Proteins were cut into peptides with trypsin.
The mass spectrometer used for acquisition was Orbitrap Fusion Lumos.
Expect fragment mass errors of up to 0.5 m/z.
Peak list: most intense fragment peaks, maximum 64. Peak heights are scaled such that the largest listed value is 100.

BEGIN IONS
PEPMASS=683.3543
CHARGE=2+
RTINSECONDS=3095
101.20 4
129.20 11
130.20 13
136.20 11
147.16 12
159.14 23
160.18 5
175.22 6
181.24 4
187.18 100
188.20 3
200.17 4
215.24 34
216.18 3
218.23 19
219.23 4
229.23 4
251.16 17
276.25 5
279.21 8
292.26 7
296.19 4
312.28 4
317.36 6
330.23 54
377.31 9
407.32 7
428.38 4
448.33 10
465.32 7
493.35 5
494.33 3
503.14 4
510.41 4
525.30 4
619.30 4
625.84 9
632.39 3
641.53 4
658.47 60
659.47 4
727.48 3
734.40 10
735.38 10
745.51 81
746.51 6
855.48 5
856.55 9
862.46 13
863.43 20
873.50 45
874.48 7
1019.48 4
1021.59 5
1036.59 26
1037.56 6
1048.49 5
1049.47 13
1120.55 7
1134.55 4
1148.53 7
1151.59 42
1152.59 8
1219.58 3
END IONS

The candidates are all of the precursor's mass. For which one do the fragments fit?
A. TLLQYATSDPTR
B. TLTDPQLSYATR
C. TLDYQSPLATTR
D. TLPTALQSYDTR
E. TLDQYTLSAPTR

Result: C, TLDYQSPLATTR. For the b and y ions, the match counts are 6 for A, 9 for B, 13 for C, 7 for D and 8 for E.

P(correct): 99%
Peak assignments:
- 187.18: a2
- 745.51: y7
- 658.47: y6
- 330.23: b3
- 873.50: y8
- 1151.59: y10
- 215.24: b2
- 1036.59: y9
- 136.20: immonium Y
- 448.33: y4
- 377.31: y3
- 856.55: y8-NH3
- 1152.59: y10 iso1
- 465.32: a4
- 874.48: y8 iso1
- 175.22: y1
- 746.51: y7 iso1
- 1037.56: y9 iso1
- 493.35: b4
- 855.48: y8-H2O
- 276.25: y2
- 659.47: y6 iso1
- 312.28: b3-H2O
- 1134.55: y10-NH3
- 727.48: y7-H2O